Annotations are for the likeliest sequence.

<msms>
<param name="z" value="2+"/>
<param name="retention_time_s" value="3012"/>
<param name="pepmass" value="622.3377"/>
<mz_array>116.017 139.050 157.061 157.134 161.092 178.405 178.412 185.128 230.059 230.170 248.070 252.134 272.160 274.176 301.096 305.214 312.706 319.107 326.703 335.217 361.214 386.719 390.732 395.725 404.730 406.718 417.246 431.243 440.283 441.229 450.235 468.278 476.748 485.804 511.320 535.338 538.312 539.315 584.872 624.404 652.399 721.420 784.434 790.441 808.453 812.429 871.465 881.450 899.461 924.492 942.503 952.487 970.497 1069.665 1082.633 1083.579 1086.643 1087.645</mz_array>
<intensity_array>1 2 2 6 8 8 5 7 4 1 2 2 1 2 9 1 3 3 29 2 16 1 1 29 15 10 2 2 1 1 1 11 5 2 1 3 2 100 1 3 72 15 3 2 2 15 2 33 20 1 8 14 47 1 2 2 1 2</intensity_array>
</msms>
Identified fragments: 157.134 [internal-AI-CO], 161.092 [y2], 185.128 [internal-AI], 230.059 [internal-C[Carbamidomethyl]S-H2O], 248.070 [internal-C[Carbamidomethyl]S], 272.160 [internal-SAL], 274.176 [y3], 301.096 [internal-C[Carbamidomethyl]SA-H2O], 305.214 [cleaved tag], 319.107 [internal-C[Carbamidomethyl]SA], 440.283 [a1], 468.278 [b1], 511.320 [a2], 539.315 [b2], 624.404 [a3], 652.399 [b3], 784.434 [a4], 812.429 [b4], 871.465 [a5], 881.450 [b5-H2O], 899.461 [b5], 942.503 [a6], 952.487 [b6-H2O], 970.497 [b6], 1083.579 [b7]
Candidates: {"[TMTpro]-YAIC[Carbamidomethyl]SALAA": "99%"}
PTMs: a TMTpro tag on the N-terminus and carbamidomethylation on C4
Bond coverage: 7 of 8
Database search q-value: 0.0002
Protein match: Large ribosomal subunit protein uL4 (RPL4, P36578)
Taxon: Homo sapiens
Precursor neutral mass: 1242.661 Da
Termini: one end was not made by the enzyme
Order not shown by the fragments: none

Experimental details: The analysed material came from Homo sapiens. Experimental condition: strain: HCT116; material: cell lysate; extract: soluble fraction after 48-58 °C heat gradient; multiplexed treatments: water control, O-acetyl-ADP-ribose, ADP-ribose, nicotinamide, NAD, AMP (1 mM each). Digestion: trypsin. Fragment spectra were generated by HCD and measured on Orbitrap Fusion Lumos.